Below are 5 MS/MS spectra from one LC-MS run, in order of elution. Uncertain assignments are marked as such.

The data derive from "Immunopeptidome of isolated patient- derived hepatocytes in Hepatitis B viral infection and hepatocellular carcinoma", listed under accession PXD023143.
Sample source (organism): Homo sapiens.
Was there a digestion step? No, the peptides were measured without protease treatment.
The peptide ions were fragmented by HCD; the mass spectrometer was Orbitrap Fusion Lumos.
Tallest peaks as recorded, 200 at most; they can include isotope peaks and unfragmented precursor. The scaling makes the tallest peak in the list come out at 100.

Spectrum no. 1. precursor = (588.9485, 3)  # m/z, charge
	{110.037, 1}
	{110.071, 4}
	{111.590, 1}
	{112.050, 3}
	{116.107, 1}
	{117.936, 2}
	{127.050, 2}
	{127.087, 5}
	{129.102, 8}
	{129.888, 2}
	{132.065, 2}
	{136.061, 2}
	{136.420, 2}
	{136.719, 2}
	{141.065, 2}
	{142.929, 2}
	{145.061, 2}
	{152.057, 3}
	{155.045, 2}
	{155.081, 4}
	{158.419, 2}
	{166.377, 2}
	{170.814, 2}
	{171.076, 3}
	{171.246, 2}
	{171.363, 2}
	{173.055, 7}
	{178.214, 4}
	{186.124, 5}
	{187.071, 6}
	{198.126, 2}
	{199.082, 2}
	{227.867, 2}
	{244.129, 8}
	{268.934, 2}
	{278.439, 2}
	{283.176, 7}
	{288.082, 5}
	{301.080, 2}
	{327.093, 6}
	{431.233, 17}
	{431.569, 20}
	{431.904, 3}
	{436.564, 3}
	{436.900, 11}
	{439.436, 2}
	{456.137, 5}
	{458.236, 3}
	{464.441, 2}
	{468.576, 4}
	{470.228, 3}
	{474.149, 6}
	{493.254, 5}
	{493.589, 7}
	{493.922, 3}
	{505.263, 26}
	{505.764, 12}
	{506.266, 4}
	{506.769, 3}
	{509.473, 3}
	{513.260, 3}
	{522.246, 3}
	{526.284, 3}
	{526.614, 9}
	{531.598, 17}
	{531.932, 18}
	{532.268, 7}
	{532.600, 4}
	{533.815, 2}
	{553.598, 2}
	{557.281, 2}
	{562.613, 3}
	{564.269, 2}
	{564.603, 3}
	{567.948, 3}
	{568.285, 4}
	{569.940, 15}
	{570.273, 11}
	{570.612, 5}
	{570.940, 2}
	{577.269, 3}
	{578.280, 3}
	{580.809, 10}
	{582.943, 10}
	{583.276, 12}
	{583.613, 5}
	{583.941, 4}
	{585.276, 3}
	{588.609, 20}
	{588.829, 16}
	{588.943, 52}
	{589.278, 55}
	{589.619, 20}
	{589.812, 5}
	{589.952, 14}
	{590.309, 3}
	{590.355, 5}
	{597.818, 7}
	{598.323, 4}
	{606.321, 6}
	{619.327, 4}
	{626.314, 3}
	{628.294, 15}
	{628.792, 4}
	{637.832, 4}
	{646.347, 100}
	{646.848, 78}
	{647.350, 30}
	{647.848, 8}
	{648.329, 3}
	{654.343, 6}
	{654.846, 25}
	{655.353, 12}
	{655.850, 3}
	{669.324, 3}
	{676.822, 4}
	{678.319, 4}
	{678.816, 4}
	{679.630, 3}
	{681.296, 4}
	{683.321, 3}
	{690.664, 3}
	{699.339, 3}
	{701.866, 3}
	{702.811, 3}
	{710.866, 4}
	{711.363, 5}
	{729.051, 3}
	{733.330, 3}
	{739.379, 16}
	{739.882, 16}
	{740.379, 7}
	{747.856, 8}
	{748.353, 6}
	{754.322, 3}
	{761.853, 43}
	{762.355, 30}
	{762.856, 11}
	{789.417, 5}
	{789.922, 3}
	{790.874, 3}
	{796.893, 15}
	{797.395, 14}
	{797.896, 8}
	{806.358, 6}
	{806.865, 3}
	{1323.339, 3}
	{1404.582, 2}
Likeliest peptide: unassigned
Precursor neutral mass: 1763.824 Da

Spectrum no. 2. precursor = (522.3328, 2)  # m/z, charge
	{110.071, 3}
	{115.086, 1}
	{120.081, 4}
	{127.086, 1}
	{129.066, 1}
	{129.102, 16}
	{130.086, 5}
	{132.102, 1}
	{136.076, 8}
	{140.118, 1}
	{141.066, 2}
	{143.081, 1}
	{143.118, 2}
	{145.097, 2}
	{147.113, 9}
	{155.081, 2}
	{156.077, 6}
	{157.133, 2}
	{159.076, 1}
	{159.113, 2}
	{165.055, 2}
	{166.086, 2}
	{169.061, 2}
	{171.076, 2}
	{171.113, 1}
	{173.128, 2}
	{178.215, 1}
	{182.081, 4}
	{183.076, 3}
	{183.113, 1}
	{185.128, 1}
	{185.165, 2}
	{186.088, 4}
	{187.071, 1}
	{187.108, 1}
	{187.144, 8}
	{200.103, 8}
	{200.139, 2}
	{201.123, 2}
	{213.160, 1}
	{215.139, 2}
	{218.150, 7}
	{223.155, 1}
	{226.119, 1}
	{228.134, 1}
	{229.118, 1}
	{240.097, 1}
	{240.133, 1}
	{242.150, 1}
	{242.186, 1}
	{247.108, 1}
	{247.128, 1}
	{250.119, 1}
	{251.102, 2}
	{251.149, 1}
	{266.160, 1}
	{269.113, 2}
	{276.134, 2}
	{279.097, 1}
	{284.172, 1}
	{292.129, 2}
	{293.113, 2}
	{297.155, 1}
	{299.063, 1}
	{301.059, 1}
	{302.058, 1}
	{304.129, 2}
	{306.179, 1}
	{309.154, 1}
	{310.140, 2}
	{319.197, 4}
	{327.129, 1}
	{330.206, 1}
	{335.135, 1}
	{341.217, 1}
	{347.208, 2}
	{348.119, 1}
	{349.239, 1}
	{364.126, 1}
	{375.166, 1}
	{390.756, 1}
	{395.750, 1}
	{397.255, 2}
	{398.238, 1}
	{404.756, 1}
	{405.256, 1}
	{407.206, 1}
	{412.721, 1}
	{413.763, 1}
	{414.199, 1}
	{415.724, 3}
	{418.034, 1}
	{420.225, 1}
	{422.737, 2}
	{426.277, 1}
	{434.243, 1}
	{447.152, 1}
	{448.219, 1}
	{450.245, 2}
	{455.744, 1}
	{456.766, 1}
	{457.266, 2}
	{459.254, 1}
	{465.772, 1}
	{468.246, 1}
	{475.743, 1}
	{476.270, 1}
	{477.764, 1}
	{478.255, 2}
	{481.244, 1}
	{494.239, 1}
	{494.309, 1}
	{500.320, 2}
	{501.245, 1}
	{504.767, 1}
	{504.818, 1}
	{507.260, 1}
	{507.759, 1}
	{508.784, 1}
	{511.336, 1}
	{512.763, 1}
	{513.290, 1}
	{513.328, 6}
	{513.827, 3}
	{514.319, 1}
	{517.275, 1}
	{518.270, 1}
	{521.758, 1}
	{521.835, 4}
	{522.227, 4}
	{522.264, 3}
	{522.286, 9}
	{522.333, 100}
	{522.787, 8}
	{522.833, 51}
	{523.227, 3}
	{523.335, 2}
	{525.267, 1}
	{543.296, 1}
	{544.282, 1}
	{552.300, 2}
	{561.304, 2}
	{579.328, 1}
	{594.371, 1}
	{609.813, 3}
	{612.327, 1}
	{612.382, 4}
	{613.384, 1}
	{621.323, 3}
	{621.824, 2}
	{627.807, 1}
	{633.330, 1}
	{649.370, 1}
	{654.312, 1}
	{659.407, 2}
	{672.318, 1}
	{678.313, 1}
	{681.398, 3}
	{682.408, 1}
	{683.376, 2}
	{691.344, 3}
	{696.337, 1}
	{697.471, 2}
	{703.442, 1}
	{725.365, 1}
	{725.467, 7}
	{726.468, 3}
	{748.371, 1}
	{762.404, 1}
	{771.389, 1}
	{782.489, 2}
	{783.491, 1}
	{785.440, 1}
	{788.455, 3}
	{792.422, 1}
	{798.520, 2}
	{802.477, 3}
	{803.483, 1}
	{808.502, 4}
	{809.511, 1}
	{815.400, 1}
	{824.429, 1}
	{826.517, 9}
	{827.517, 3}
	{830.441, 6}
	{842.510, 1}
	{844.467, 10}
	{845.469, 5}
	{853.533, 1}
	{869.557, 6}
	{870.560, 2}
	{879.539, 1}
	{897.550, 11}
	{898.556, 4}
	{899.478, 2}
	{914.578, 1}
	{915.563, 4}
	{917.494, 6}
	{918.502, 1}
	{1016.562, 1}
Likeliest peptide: KIRVDTIAK [probable]
Modified residues: none
Calculated monoisotopic mass: 1042.6499 Da
Taxon: Homo sapiens
Precursor neutral mass: 1042.651 Da
Residues whose order the peaks leave open: R3-D5, T6-I7
Peak identities: y1-H2O (129.102) | y1-NH3 (130.086) | y1 (147.113) | y2-H2O (200.139) | y2-NH3 (201.123) | y2 (218.150) | b2 (242.186) | b7-H2O²⁺ (404.756) | b7-H2O²⁺ M+1 (405.256) | b7²⁺ (413.763) | precursor-H2O²⁺ (513.328) | precursor-H2O²⁺ M+1 (513.827) | precursor²⁺ (522.333) | precursor²⁺ M+1 (522.833) | precursor²⁺ M+2 (523.335) | b5-H2O (594.371) | b5 (612.382) | b5 M+1 (613.384) | a7 (798.520) | y7 (802.477) | y7 M+1 (803.483) | b7-H2O (808.502) | b7-H2O M+1 (809.511) | b7 (826.517) | b7 M+1 (827.517) | a8 (869.557) | a8 M+1 (870.560) | b8-H2O (879.539) | b8 (897.550) | b8 M+1 (898.556) | y8 (915.563)

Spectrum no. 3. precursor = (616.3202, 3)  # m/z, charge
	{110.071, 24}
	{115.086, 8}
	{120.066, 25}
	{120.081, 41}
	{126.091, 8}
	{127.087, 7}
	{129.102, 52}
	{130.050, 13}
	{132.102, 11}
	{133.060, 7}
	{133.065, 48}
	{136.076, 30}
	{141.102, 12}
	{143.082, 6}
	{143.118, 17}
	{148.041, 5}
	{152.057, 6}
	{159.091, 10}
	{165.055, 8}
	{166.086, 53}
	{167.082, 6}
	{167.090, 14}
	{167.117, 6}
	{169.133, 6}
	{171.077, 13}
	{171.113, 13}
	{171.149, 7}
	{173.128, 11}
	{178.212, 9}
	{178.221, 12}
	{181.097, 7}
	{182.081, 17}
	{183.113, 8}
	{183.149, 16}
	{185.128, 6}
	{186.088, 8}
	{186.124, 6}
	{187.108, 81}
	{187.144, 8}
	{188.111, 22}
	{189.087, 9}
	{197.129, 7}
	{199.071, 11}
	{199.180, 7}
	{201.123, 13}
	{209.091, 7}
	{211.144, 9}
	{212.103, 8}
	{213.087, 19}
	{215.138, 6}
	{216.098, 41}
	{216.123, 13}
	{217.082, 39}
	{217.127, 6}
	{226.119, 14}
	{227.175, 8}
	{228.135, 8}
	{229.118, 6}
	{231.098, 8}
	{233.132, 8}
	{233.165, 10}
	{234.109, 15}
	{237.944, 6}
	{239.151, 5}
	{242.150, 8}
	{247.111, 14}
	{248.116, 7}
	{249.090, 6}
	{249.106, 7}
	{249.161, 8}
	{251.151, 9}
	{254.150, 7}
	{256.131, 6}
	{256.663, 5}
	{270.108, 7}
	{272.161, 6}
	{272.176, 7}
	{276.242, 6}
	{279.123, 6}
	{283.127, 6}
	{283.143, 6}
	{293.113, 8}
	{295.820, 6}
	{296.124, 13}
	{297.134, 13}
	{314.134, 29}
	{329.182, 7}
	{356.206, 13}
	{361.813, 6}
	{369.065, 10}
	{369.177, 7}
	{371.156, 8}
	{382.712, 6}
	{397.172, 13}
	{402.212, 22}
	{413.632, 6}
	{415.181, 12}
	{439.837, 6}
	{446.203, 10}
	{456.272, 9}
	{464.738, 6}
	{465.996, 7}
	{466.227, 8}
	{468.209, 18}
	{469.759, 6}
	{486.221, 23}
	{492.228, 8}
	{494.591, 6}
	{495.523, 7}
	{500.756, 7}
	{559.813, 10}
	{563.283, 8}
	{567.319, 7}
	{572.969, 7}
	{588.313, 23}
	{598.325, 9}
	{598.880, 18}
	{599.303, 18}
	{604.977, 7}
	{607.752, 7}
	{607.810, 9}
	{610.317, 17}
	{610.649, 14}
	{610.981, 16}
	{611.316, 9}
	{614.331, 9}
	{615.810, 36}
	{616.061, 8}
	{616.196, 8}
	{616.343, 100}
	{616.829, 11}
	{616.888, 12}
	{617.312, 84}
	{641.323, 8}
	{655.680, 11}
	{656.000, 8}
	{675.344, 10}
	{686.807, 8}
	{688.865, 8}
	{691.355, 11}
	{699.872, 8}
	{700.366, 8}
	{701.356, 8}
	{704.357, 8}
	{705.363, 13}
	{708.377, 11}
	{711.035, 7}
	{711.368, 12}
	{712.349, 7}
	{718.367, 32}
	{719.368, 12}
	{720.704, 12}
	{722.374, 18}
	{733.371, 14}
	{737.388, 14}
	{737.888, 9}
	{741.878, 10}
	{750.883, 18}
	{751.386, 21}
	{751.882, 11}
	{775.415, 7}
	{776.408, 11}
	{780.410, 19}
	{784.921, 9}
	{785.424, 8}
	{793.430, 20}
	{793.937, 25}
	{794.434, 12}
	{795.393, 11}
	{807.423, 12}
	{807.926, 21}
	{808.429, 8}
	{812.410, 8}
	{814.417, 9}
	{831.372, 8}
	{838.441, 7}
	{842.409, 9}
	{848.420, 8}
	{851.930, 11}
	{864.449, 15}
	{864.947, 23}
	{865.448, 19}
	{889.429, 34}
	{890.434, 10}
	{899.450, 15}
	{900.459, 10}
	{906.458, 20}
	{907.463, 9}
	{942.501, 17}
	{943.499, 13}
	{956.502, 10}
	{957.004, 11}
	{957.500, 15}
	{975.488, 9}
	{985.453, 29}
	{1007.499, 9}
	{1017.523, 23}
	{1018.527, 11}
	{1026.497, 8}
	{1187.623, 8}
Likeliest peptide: LWRFDGNKPDTLGLNT [confident]
Modified residues: none
Calculated monoisotopic mass: 1845.9373 Da
Precursor neutral mass: 1845.939 Da
Residues whose order the peaks leave open: L1-R3, F4-D5, G6-N7, D10-L12
Peak identities: y1 (120.066) | Imm-F (120.081) | Imm-W (159.091) | y2-H2O (216.098) | y2-NH3 (217.082) | y2 (234.109) | internal TLG-H2O (254.150) | internal TLG (272.161) | a2 (272.176) | internal PDT-H2O (296.124) | internal PDT (314.134) | y3-H2O (329.182) | b3 (456.272) | b8-NH3²⁺ (500.756) | precursor-H2O³⁺ (610.317) | precursor-H2O³⁺ M+1 (610.649) | precursor-H2O³⁺ M+2 (610.981) | precursor-H2O³⁺ M+3 (611.316) | b5 (718.367) | b5 M+1 (719.368) | b12²⁺ (722.374) | y7 (733.371) | b13-H2O²⁺ (741.878) | b13²⁺ (750.883) | b13²⁺ M+1 (751.386) | b13²⁺ M+2 (751.882) | b14²⁺ (807.423) | b14²⁺ M+1 (807.926) | b14²⁺ M+2 (808.429) | y8-H2O (812.410) | b15²⁺ (864.449) | b15²⁺ M+1 (864.947) | b15²⁺ M+2 (865.448) | b7 (889.429) | b7 M+1 (890.434) | b8 (1017.523) | b8 M+1 (1018.527)

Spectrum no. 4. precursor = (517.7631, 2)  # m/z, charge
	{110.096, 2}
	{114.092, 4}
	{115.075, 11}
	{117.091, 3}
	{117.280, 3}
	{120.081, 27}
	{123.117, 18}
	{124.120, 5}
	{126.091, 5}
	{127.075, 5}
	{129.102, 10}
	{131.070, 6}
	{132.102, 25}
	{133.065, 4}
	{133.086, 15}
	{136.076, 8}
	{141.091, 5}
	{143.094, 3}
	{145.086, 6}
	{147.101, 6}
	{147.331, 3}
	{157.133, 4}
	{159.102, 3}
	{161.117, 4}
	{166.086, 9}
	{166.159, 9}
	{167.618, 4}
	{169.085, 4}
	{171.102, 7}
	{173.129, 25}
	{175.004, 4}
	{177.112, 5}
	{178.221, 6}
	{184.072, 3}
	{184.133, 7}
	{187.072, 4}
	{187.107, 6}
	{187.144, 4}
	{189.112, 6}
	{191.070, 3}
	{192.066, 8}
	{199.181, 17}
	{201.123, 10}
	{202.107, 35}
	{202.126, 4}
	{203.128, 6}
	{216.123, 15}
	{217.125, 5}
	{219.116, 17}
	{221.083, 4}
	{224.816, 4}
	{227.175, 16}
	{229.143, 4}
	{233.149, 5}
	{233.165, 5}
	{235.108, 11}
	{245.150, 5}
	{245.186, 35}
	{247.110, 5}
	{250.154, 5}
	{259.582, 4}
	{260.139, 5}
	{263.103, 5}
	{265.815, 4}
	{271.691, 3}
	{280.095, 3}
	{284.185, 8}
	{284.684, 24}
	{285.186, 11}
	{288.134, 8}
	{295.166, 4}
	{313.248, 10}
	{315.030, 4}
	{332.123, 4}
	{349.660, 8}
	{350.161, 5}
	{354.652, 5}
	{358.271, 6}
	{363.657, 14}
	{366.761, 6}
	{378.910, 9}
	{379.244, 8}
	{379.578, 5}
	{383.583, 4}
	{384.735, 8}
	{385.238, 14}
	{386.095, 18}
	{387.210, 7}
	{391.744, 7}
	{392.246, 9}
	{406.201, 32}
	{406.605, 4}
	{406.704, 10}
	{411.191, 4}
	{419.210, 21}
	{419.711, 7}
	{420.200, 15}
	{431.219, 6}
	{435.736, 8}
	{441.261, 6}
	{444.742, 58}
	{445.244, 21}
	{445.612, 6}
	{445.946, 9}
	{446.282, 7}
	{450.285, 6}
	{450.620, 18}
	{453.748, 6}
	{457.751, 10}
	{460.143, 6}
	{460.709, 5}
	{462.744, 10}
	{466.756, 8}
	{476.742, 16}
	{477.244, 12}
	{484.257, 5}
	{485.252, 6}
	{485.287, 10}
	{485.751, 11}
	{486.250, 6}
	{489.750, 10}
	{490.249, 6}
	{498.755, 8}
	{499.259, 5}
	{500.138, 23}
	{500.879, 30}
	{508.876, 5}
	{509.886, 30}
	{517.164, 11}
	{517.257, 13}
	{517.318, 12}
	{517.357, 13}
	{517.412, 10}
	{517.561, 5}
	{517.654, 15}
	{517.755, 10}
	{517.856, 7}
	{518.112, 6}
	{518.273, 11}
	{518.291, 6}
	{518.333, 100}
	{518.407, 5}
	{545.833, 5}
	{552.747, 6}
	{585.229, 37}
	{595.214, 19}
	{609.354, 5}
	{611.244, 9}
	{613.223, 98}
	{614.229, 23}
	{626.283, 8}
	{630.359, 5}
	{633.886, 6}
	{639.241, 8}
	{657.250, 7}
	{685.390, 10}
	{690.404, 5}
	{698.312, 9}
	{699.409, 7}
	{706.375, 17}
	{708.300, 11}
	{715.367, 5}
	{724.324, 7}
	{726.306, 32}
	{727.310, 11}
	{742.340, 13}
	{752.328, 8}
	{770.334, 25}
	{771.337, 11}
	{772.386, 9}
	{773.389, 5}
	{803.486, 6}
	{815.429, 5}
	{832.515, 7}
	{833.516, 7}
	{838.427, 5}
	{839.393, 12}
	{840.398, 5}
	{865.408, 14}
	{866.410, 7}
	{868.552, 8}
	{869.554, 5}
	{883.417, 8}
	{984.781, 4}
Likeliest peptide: unknown
Precursor neutral mass: 1033.512 Da

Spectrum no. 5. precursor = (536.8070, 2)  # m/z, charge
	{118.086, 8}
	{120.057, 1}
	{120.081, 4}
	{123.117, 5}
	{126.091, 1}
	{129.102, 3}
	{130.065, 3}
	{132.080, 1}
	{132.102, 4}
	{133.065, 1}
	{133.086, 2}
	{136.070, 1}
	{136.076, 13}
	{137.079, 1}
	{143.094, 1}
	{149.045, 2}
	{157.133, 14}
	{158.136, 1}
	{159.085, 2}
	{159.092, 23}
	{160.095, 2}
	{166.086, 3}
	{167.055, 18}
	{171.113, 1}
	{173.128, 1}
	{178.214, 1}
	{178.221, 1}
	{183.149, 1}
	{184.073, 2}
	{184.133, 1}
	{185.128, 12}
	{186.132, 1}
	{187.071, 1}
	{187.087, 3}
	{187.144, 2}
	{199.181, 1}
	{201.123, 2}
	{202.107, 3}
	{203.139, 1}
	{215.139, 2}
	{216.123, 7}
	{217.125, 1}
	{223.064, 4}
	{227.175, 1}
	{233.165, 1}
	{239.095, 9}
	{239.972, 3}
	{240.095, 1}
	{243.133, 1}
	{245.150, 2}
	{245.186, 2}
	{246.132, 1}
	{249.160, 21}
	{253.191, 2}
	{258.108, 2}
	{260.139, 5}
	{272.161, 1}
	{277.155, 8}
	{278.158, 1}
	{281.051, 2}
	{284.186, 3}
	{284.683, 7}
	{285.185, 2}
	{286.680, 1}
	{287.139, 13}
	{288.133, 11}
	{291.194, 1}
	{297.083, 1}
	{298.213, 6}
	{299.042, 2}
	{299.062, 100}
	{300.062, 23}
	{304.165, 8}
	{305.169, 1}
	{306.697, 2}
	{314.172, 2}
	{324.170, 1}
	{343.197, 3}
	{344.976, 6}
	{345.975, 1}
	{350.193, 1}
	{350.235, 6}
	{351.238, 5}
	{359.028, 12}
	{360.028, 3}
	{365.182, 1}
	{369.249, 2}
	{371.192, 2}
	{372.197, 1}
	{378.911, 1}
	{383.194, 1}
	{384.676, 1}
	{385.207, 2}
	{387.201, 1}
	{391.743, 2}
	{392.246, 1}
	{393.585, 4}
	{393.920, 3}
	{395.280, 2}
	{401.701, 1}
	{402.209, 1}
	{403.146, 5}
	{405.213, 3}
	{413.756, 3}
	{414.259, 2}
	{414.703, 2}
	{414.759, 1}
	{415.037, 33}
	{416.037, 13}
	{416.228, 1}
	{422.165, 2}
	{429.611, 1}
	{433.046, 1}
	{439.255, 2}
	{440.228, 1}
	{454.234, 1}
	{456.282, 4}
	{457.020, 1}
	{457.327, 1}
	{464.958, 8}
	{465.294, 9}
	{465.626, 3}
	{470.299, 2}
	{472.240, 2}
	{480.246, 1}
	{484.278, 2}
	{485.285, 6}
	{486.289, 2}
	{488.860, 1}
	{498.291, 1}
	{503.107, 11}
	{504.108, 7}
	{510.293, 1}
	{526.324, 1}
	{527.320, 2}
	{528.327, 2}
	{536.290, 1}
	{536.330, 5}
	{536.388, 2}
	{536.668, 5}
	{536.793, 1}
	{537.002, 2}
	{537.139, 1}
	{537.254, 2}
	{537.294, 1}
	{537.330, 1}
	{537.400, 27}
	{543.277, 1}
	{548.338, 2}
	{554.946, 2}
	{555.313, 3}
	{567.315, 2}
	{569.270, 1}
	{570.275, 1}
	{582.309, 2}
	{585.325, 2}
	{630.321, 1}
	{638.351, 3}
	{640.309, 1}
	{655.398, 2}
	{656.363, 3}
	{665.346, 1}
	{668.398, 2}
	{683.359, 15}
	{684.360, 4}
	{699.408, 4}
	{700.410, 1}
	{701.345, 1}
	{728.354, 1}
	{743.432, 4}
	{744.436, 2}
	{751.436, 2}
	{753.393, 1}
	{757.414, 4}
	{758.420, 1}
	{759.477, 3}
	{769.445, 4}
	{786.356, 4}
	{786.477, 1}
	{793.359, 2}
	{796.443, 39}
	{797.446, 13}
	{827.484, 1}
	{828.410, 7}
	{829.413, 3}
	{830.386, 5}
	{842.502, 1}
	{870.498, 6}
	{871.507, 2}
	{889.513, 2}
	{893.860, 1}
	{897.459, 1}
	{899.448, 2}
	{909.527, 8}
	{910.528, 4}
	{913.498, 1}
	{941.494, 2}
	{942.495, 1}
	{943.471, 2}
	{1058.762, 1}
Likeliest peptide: ALLAEGITWV [probable]
Modified residues: none
Calculated monoisotopic mass: 1071.5964 Da
Taxon: Homo sapiens
Precursor neutral mass: 1071.599 Da
Residues whose order the peaks leave open: A1-L2
Peak identities: y1 (118.086) | a2 (157.133) | a2 M+1 (158.136) | Imm-W (159.092) | Imm-W M+1 (160.095) | b2 (185.128) | b2 M+1 (186.132) | b3 (298.213) | y2 (304.165) | y2 M+1 (305.169) | b4 (369.249) | y3-H2O (387.201) | y3 (405.213) | a5 (470.299) | b5 (498.291) | a6 (527.320) | a6 M+1 (528.327) | b6 (555.313) | b7 (668.398) | b8-H2O (751.436) | b8 (769.445)